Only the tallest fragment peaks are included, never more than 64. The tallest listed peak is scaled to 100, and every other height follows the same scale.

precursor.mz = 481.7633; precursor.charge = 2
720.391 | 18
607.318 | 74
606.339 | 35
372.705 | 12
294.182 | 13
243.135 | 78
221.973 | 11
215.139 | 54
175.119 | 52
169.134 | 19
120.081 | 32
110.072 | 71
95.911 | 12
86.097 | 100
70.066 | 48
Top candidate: LEIPSEFK
Confidence in the match: 90%
Also possible: none close
Mods: none; Explained intensity: 66%; Protein match: Acetylglutamate kinase (argB, A0ACD4B9X3); Residues: 83-90; Order not fixed by the main ion series: L1-E2, P4-E6, F7-K8
Peak assignments: 70.066 = Imm-P, 86.097 = Imm-L/I, 120.081 = Imm-F, 215.139 = a2, 243.135 = b2, 294.182 = y2, 607.318 = y5, 720.391 = y6

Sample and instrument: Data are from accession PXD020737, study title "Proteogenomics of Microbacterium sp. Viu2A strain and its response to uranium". Sample origin: Microbacterium sp. Sample details: strain: Viu2A. The enzyme used for digestion was trypsin. Note that the instrument was Q Exactive HF.